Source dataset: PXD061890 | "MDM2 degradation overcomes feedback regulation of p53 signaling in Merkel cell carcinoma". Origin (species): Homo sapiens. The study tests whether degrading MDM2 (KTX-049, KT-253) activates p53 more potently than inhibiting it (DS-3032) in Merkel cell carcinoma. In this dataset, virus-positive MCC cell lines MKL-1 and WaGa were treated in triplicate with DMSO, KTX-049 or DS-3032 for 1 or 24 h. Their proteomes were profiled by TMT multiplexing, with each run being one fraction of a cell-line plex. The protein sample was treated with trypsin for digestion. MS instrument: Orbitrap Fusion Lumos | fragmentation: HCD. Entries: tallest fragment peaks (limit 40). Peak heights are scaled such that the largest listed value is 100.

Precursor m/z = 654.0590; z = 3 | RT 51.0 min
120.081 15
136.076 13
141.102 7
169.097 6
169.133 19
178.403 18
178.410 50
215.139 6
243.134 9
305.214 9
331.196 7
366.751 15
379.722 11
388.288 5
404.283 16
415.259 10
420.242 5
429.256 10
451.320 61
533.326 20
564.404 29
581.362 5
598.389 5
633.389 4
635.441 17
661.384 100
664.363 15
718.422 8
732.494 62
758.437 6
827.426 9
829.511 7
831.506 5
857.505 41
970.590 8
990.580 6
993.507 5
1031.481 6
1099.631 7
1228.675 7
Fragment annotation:
y1 451.320
y2 564.404
y3 635.441
y4 732.494
y4++ 366.751
y6 990.580
b1 404.283
b2 533.326
b3 661.384
b4 758.437
b5 857.505
b6 970.590
b7 1099.631
b8 1228.675
a3 633.389
a5 829.511
internal-PA-CO 141.102
internal-PA 169.097
internal-IE-CO 215.139
internal-IE 243.134
whole tag 305.214
Best candidate: [+304.2071]-VEQPVIEEPALK[+304.2071], 99%
Modified residues: a TMTpro tag on the N-terminus and a TMTpro tag on K12 | Chemical formula: C77[13C]14H152N16[15N]4O26 | Precursor error: +0.7 ppm | Matched intensity: 66% | Bonds covered: 11 of 11 | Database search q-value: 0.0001 | Organism: Homo sapiens | Measured neutral mass: 1959.155 Da